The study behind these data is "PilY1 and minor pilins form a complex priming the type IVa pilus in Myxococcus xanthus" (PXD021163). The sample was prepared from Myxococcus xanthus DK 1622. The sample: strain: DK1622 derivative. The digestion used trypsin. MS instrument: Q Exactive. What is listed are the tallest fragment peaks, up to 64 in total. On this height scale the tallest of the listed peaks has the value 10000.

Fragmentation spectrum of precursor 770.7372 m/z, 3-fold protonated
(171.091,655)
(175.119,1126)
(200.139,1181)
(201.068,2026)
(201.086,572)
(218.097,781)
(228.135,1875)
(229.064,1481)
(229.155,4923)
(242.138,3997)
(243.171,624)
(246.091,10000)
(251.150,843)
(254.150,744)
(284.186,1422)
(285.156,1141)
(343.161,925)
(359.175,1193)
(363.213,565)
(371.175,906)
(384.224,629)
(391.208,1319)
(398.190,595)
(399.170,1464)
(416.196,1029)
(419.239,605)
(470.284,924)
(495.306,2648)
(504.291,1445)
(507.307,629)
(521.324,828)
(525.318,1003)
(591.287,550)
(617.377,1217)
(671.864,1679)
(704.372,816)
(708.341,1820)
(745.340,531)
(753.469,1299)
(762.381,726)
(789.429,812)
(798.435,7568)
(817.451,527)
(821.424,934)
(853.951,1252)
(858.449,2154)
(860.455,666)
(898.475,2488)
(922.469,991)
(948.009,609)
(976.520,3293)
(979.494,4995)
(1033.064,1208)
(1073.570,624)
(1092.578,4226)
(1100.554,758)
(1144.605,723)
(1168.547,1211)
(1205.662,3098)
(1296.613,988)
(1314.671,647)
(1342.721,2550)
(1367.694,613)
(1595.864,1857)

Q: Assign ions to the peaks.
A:
175.119 → y1
200.139 → int. NL-CO
201.086 → int. AE
218.097 → a2
228.135 → int. NL
229.064 → b2-NH3
246.091 → b2
251.150 → int. HL
254.150 → int. PGV
285.156 → int. NLG
359.175 → b3
384.224 → int. NLGV
391.208 → int. PGVH
399.170 → b4-NH3
416.196 → b4
504.291 → int. PGVHL
617.377 → int. PGVHLL
671.864 → y12++
708.341 → y6
789.429 → y15-H2O++
798.435 → y15++
821.424 → y7
853.951 → y16-H2O++
898.475 → y17++
922.469 → y8
948.009 → y18++
976.520 → y19++
979.494 → y9
1033.064 → y20++
1092.578 → y10
1205.662 → y11
1342.721 → y12
1595.864 → y15

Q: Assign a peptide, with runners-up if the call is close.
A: MNLGVAEPGVHLLGTLGQYGQR
How sure: 0.99

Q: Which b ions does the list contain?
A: b2, b3 and b4.

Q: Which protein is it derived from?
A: TonB-dependent receptor (MXAN_7331, Q1CVX9), residues 274 to 295.

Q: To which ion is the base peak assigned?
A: The ion observed at m/z 246.091 is b2. It represents the first 2 residues (MN), charge 1+.

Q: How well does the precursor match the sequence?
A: The calculated m/z equals 770.7390; accordingly, the error equals -2.3 ppm.